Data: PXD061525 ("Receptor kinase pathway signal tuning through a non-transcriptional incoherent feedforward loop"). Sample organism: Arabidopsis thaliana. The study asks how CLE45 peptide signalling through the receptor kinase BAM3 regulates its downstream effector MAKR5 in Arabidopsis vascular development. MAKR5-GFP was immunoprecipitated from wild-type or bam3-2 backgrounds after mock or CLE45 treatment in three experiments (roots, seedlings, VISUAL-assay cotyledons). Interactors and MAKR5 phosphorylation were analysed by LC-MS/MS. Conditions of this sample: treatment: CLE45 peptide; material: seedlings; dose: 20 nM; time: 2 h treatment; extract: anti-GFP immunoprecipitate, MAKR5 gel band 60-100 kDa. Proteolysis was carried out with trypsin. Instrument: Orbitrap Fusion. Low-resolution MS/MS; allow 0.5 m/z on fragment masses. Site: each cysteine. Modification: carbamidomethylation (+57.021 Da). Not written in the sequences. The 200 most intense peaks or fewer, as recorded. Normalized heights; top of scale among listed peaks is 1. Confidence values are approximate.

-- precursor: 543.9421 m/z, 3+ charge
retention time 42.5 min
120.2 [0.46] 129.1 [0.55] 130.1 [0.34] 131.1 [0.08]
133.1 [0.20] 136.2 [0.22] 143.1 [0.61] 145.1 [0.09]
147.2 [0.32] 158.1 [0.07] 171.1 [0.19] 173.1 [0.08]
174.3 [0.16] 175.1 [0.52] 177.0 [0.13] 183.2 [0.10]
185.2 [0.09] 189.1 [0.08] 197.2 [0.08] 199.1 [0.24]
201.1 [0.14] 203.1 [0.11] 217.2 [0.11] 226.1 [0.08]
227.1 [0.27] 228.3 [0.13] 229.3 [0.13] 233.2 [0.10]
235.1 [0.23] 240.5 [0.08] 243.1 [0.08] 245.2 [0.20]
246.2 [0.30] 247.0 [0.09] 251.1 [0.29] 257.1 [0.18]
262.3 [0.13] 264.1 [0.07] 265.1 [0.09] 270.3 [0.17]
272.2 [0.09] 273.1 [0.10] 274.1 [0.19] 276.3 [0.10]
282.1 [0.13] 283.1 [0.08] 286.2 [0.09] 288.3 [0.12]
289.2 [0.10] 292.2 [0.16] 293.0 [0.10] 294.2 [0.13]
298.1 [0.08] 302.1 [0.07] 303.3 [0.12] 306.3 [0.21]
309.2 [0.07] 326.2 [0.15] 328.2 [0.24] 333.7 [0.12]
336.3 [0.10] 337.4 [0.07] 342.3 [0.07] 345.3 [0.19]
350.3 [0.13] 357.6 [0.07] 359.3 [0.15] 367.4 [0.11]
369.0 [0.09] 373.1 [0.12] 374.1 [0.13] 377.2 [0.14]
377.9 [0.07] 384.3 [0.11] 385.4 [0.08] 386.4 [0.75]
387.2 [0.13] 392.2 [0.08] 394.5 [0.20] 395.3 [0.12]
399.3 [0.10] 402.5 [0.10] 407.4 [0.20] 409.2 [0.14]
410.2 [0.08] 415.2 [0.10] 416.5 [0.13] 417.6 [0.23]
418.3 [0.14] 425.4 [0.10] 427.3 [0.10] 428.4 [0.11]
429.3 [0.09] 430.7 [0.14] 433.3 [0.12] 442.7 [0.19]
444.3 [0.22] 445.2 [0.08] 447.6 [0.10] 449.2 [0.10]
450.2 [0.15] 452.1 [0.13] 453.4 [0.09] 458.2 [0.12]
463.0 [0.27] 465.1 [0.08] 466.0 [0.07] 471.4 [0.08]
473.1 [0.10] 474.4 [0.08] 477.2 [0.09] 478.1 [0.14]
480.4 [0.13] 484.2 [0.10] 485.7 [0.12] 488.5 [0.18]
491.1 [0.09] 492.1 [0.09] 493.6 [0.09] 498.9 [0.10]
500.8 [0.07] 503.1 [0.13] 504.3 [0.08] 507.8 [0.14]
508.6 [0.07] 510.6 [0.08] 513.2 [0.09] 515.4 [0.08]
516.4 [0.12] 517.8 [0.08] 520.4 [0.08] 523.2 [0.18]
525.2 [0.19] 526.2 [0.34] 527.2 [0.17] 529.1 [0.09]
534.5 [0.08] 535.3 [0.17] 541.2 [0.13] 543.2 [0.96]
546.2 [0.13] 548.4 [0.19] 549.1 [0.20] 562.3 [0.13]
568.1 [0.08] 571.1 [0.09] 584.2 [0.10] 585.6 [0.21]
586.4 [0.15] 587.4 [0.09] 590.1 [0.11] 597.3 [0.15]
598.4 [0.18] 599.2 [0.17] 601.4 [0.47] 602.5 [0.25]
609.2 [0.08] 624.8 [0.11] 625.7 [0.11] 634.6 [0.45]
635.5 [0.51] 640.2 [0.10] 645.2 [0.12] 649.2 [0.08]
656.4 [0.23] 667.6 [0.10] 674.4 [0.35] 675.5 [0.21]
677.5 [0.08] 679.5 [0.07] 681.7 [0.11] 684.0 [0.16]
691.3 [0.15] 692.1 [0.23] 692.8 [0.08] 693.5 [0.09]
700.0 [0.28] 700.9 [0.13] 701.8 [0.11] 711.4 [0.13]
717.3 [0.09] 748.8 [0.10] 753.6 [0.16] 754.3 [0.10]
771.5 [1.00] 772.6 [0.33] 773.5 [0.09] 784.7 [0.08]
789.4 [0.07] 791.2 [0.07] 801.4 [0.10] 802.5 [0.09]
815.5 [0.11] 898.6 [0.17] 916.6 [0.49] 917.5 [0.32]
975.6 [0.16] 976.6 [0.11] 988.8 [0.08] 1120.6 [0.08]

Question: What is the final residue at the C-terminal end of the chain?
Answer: That is arginine (R).

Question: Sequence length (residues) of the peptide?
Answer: Its length is 15 residues.

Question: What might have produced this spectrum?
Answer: MAAFYAGFPETVAVR
Certainty: confident, 99%
Could also be: none close

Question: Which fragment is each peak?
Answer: [(120.2, "immonium F"), (136.2, "immonium Y"), (158.1, "y1-17"), (175.1, "y1"), (203.1, "b2"), (246.2, "a3"), (274.1, "b3 or y2"), (345.3, "y3"), (386.4, "y7^2+"), (444.3, "y4"), (445.2, "y4 isotope"), (488.5, "y9^2+"), (584.2, "b5"), (634.6, "b12-18^2+"), (674.4, "y6"), (771.5, "y7"), (772.6, "y7 isotope"), (975.6, "y9"), (976.6, "y9 isotope")]